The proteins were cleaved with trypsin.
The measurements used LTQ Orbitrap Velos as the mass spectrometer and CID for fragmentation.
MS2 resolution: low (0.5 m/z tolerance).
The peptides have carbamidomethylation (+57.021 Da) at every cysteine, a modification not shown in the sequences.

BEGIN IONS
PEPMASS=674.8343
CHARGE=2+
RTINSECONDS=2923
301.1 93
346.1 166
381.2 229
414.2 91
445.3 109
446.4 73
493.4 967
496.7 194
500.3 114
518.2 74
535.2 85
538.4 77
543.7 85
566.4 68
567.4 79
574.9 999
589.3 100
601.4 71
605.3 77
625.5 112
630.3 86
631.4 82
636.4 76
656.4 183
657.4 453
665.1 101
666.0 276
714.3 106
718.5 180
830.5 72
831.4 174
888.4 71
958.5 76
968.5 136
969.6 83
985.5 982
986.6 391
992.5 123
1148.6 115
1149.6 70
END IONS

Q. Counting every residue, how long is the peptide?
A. The peptide has 12 residues.

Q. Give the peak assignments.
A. y_3 = 381.2; y_5 = 589.3; y_6 = 718.5; y_8 = 888.4; y_9 = 985.5; y_9++ = 493.4; y_10 = 1148.6; y_10++ = 574.9; y_11++ = 625.5; b_6 = 631.4; b_9 = 968.5; b_3-H2O = 346.1; b_5-H2O or y_4-H2O = 500.3; y_7 or b_8 = 831.4; p-H2O++ = 666.0; b_9 13C = 969.6; y_9 13C = 986.6; y_10 13C = 1149.6

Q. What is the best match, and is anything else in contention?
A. VTYPGLEAHPQH
Confidence: 99%